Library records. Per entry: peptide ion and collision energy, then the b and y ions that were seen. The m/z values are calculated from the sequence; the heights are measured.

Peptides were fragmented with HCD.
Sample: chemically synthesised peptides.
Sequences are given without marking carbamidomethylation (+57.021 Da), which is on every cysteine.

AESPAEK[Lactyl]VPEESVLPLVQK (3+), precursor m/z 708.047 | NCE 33
1238.699;24 = y11+
1141.646;11 = y10+
1012.604;31 = y9+
884.436;32 = b8+
883.561;22 = y8+
818.409;38 = b15++
796.529;10 = y7+
785.368;10 = b7+
697.461;50 = y6+
619.853;14 = y11++
584.377;100 = y5+
374.240;16 = y3+
288.119;11 = b3+
275.171;9 = y2+
201.087;33 = b2+
147.113;29 = y1+

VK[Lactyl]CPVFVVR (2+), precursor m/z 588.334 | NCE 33
716.445;100 = y6+
619.393;5 = y5+
520.324;9 = y4+
373.256;4 = y3+
358.726;2 = y6++
300.192;41 = b2+
274.187;6 = y2+
175.119;18 = y1+

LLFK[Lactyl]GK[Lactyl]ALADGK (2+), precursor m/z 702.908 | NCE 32
1291.726;2 = y11+
1258.704;1 = b11+
1178.642;45 = y10+
1086.656;1 = b9+
1031.573;39 = y9+
1015.619;1 = b8+
902.535;6 = b7+
831.457;100 = y8+
774.436;10 = y7+
646.366;7 = y11++
601.345;1 = b10++
589.824;25 = y10++
574.360;2 = b4+
574.320;25 = y6+
516.290;17 = y9++
503.282;19 = y5+
416.252;1 = b6++
390.198;31 = y4+
374.244;7 = b3+
319.161;23 = y3+
227.175;76 = b2+
204.134;34 = y2+
147.113;11 = y1+

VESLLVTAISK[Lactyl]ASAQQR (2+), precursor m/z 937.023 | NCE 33
1644.928;3 = y15+
1444.812;17 = y13+
1331.728;55 = y12+
1232.659;100 = y11+
1131.612;43 = y10+
1060.575;51 = y9+
947.490;66 = y8+
860.458;22 = y7+
813.472;4 = b8+
742.435;1 = b7+
660.342;26 = y6+
641.387;2 = b6+
589.305;25 = y5+
542.318;14 = b5+
502.273;10 = y4+
431.236;9 = y3+
429.234;12 = b4+
316.150;15 = b3+
303.178;7 = y2+
229.118;13 = b2+
175.119;9 = y1+